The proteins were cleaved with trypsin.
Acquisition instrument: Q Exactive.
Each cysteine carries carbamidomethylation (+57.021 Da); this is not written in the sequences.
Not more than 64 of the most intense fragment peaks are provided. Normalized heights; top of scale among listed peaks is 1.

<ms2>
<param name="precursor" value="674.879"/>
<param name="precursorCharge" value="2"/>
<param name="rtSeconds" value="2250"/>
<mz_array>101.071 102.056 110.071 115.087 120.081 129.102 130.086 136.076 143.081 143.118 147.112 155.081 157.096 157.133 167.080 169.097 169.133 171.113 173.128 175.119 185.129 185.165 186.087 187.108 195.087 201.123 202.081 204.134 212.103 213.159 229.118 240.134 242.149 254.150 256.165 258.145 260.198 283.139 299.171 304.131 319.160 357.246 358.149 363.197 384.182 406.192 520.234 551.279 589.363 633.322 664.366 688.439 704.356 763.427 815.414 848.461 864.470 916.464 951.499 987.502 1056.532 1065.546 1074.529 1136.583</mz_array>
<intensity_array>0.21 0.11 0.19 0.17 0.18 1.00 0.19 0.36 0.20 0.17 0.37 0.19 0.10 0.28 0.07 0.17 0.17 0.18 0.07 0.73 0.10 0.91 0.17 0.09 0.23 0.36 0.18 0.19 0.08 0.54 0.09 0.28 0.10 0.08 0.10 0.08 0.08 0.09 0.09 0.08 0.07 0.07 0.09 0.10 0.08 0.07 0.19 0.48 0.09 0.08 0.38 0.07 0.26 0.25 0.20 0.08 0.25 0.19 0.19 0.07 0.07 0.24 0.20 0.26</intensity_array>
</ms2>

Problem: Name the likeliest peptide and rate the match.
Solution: VLANSTVLSTSTR (90%)

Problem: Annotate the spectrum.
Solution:
ion	m/z
y1	175.12
a2	185.17
b2	213.16
int. LAN	299.17
y3	363.20
y5	551.28
y6	664.37
y7	763.43
y8	864.47
y9	951.50
y10	1065.55
y11	1136.58